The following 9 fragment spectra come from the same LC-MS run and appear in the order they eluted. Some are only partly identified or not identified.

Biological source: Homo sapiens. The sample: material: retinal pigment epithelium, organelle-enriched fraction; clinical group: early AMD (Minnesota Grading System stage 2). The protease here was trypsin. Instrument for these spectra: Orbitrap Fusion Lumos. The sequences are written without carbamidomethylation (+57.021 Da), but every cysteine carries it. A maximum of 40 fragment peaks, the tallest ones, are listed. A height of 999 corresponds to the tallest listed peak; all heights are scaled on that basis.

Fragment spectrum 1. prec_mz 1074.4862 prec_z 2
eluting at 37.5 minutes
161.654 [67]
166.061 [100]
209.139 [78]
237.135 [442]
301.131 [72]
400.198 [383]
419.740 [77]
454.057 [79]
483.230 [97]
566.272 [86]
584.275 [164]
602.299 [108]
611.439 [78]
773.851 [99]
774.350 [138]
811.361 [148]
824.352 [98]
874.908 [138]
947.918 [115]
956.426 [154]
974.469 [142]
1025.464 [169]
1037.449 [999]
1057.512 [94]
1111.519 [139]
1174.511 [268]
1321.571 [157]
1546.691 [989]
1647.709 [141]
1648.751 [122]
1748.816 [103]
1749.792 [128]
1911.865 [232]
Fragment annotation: a2 at 209.139, b2 at 237.135, internal HY at 301.131, b3 at 400.198, b4-H2O at 483.230, b5-H2O at 584.275, b5 at 602.299, y14^2+ at 773.851, y14^2+ M+1 at 774.350, y8 at 811.361, y16^2+ at 874.908, y17-NH3^2+ at 947.918, y17^2+ at 956.426, b8 at 974.469, y10 at 1037.449, b9 at 1111.519, y11 at 1174.511, y12 at 1321.571, y14 at 1546.691, y15 at 1647.709, y16 at 1748.816, y17 at 1911.865
Call: VHYTTPQFHPEGAGACYGR
Confidence in the match: 90%
Theoretical neutral mass: 2146.9643 Da; Cleavages seen: 8 of 18; Protein match: Arylsulfatase D (ARSD, P51689); Location: 480-498

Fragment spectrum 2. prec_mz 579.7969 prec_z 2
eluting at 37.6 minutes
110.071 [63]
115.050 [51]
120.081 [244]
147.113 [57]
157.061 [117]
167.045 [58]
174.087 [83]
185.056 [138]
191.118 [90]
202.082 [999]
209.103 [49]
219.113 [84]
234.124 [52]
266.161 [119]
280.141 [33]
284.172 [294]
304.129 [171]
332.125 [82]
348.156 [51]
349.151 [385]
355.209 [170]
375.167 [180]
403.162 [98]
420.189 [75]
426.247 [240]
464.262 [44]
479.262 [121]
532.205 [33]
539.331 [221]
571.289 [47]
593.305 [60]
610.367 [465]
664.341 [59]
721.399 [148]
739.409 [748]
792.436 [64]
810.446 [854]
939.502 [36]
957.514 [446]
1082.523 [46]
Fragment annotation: Imm-H at 110.071, Imm-F at 120.081, y1 at 147.113, a2 at 174.087, b2-NH3 at 185.056, internal FA-CO at 191.118, b2 at 202.082, internal AH at 209.103, internal FA at 219.113, y2-H2O at 266.161, internal AAH at 280.141, y2 at 284.172, b3-NH3 at 332.125, internal FAE at 348.156, b3 at 349.151, y3 at 355.209, b4-NH3 at 403.162, b4 at 420.189, y4 at 426.247, y9^2+ at 479.262, b5-NH3 at 532.205, y5 at 539.331, p-NH3^2+ at 571.289, y6 at 610.367, y7-H2O at 721.399, y7 at 739.409, y8-H2O at 792.436, y8 at 810.446, y9-H2O at 939.502, y9 at 957.514
Call: SNFAEALAAHK
Confidence in the match: 99%
Theoretical neutral mass: 1157.5829 Da; Cleavages seen: 9 of 10; Protein match: Protein disulfide-isomerase (P4HB, P07237); Location: 32-42

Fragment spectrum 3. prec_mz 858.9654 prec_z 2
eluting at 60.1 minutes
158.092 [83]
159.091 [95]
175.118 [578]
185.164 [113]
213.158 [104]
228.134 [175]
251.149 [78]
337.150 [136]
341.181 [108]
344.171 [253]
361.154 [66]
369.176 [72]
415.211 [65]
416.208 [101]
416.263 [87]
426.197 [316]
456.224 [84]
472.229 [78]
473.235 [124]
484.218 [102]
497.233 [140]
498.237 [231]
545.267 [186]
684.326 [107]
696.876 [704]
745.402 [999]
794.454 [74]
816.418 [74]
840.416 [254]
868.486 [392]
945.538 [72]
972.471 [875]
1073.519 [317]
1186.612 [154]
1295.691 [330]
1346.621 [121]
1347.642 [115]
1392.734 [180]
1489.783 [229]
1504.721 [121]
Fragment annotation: y1-NH3 at 158.092, y1 at 175.118, b2 at 228.134, y5 at 545.267, y13^2+ at 696.876, y14^2+ at 745.402, y8 at 868.486, y12 at 1295.691, y13 at 1392.734, y14 at 1489.783
Call: VQPPPTTQPLLPGSER
Confidence in the match: 90%
Theoretical neutral mass: 1715.9206 Da; Cleavages seen: 6 of 15; Protein match: Rho guanine nucleotide exchange factor 37 (ARHGEF37, A1IGU5); Location: 481-496

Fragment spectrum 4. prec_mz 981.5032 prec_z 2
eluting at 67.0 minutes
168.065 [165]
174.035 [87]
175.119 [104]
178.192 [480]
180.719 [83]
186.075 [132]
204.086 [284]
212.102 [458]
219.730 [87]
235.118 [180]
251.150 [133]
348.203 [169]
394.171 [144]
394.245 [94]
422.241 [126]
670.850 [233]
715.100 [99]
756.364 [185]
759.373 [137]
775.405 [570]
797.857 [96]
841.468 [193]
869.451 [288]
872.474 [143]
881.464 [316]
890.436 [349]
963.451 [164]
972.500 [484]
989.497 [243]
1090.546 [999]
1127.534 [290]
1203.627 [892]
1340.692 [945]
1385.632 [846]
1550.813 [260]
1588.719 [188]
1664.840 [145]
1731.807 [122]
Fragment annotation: y1 at 175.119, internal PN at 212.102, internal IH at 251.150, internal PIH at 348.203, b4-H2O at 394.171, internal PNPI at 422.241, y12^2+ at 670.850, b7 at 759.373, y7 at 775.405, b8 at 872.474, y16^2+ at 881.464, y8 at 890.436, p-H2O^2+ at 972.500, y9 at 989.497, y10 at 1090.546, y11 at 1203.627, y12 at 1340.692, y14 at 1550.813, y15 at 1664.840
Call: EAPNPIHLTVDTSLQNGR
Confidence in the match: 99%
Theoretical neutral mass: 1960.9967 Da; Cleavages seen: 10 of 17; Protein match: Eukaryotic translation initiation factor 3 subunit F (EIF3F, O00303); Location: 193-210

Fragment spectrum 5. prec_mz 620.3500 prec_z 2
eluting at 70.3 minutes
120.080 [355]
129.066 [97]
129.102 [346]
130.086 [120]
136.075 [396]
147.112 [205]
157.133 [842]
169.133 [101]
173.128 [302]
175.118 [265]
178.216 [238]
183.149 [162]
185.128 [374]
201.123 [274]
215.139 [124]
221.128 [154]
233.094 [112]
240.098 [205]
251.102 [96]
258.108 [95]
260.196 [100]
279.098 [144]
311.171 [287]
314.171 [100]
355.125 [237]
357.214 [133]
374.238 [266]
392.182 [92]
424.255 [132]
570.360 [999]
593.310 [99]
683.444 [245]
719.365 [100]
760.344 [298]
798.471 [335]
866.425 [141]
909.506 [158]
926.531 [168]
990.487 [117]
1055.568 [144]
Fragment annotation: y1-H2O at 129.102, y1-NH3 at 130.086, y1 at 147.112, a2 at 157.133, b2 at 185.128, internal EQ-H2O at 240.098, internal EQ at 258.108, y2 at 260.196, internal PVN at 311.171, b3 at 314.171, y3-NH3 at 357.214, y3 at 374.238, internal LPVN at 424.255, y5 at 570.360, y6 at 683.444, y7 at 798.471, y8-NH3 at 909.506, y8 at 926.531, y9 at 1055.568
Call: ALEQDLPVNIK
Confidence in the match: 99%
Theoretical neutral mass: 1238.6871 Da; Cleavages seen: 8 of 10; Protein match: Beta-Ala-His dipeptidase (CNDP1, Q96KN2); Location: 182-192

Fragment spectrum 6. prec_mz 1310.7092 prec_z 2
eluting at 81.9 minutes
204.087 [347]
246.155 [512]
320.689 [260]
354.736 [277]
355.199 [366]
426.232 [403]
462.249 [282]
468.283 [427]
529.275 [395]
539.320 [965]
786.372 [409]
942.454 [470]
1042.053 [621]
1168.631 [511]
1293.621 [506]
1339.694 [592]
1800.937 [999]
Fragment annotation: b4 at 355.199, b5 at 426.232, internal PNHL at 462.249, internal PVSAL at 468.283, y5 at 529.275, b6 at 539.320, y8 at 786.372, b12 at 1168.631, y15 at 1339.694, y19 at 1800.937
Call: APVSALPLAPNHLGGGAVVLGAESHASK
Confidence in the match: 90%
Theoretical neutral mass: 2619.4133 Da; Cleavages seen: 8 of 27; Protein match: Syntaxin-5 (STX5, Q13190); Location: 214-241

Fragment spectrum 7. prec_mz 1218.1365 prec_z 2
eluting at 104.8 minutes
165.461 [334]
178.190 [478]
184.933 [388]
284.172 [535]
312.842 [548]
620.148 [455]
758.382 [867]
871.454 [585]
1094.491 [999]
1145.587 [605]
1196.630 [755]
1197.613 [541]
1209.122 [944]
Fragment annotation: y2 at 284.172, b6 at 758.382, b7 at 871.454, b10 at 1196.630, p-H2O^2+ at 1209.122
Call: RFPLEDIPLDEKEAAQWLHK
Confidence in the match: 60%

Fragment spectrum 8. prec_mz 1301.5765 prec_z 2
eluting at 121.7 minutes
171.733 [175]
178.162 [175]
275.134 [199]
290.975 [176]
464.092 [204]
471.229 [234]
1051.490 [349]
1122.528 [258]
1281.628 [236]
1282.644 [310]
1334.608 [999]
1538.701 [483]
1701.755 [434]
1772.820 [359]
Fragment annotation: internal PLME at 471.229, y8 at 1051.490, y10 at 1334.608, y12 at 1538.701, y13 at 1701.755, y14 at 1772.820
Call: AGCAPLMEAYGFPWPEMLHCHK
Confidence in the match: 60%

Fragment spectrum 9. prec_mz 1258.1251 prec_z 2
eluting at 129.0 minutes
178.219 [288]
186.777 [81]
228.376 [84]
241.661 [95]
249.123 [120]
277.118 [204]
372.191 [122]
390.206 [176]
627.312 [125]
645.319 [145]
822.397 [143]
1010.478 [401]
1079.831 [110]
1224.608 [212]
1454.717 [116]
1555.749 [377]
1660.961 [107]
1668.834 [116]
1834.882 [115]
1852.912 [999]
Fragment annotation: a2 at 249.123, b2 at 277.118, b3-H2O at 372.191, b3 at 390.206, b6-H2O at 645.319, y7 at 822.397, y9 at 1010.478, y11 at 1224.608, y13 at 1454.717, y14 at 1555.749, y15 at 1668.834, y17-H2O at 1834.882, y17 at 1852.912
Call: EFIATTPSITTETISTTMENSLK
Confidence in the match: 90%
Theoretical neutral mass: 2514.2411 Da; Cleavages seen: 9 of 22; Protein match: Band 4.1-like protein 1 (EPB41L1, Q9H4G0); Location: 739-761